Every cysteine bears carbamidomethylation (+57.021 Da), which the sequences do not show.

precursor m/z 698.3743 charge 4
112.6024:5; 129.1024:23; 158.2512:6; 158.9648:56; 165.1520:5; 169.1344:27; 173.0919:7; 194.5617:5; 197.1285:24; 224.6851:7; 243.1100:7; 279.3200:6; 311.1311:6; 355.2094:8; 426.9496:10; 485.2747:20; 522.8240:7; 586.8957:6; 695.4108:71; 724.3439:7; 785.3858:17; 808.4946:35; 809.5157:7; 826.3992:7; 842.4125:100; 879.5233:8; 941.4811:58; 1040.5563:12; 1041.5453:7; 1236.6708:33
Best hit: KPASTPLIATGSNQSTPVVVGGSSAQHAK
ID confidence: good, 90%
Mods: none | Molecular formula: C119H200N36O41 | Mass error: +0.3 ppm | Explained intensity: 75% | Bonds covered: 10 of 28 | Observed mass: 2789.468 Da
Annotation:
112.6024:5 "?"; 129.1024:23 "y1-H2O"; 158.2512:6 "?"; 158.9648:56 "?"; 165.1520:5 "?"; 169.1344:27 "int. PV-CO"; 173.0919:7 "int. AT"; 194.5617:5 "?"; 197.1285:24 "int. PV"; 224.6851:7 "?"; 243.1100:7 "int. NQ"; 279.3200:6 "?"; 311.1311:6 "?"; 355.2094:8 "y3"; 426.9496:10 "?"; 485.2747:20 "b5"; 522.8240:7 "?"; 586.8957:6 "?"; 695.4108:71 "b7"; 724.3439:7 "?"; 785.3858:17 "y8"; 808.4946:35 "b8"; 809.5157:7 "?"; 826.3992:7 "?"; 842.4125:100 "y9"; 879.5233:8 "b9"; 941.4811:58 "y10"; 1040.5563:12 "y11"; 1041.5453:7 "?"; 1236.6708:33 "y13"

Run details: Organism: Verticillium dahliae JR2. Experimental condition: strain: JR2; material: mycelium; medium: simulated xylem medium; time: 2 days; extract: GFP pull-down eluate. Peptides were produced with trypsin as the protease. For these measurements the instrument was Q Exactive HF. The peak lists were processed by MaxQuant, which moves fragments of known charge to their 1+ m/z.